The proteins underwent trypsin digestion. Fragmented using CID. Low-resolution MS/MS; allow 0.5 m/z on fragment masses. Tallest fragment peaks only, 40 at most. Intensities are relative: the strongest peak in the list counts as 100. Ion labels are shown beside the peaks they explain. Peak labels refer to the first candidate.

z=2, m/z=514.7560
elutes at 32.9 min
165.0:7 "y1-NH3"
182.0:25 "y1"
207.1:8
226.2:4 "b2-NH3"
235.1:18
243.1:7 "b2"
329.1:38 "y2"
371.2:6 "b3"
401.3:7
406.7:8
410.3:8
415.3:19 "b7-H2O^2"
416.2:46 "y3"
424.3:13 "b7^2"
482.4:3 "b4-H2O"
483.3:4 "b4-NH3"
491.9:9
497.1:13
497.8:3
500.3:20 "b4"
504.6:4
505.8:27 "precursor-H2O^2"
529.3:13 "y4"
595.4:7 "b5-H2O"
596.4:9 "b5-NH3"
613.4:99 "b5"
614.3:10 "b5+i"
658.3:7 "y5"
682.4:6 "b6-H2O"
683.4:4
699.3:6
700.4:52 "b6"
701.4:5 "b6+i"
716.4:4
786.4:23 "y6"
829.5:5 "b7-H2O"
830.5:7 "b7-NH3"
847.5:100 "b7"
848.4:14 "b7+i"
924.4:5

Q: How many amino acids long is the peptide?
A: Residue count: 8.

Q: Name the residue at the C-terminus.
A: Y, that is, tyrosine.

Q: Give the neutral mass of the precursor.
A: It is 1027.497 Da, since (m/z − 1.00728) × 2 gives that value.

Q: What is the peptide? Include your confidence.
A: NKQELSFY, probability 99%

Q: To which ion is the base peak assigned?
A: m/z: 847.5 | Ion: b7 | Description: the first 7 residues (NKQELSF), charge 1+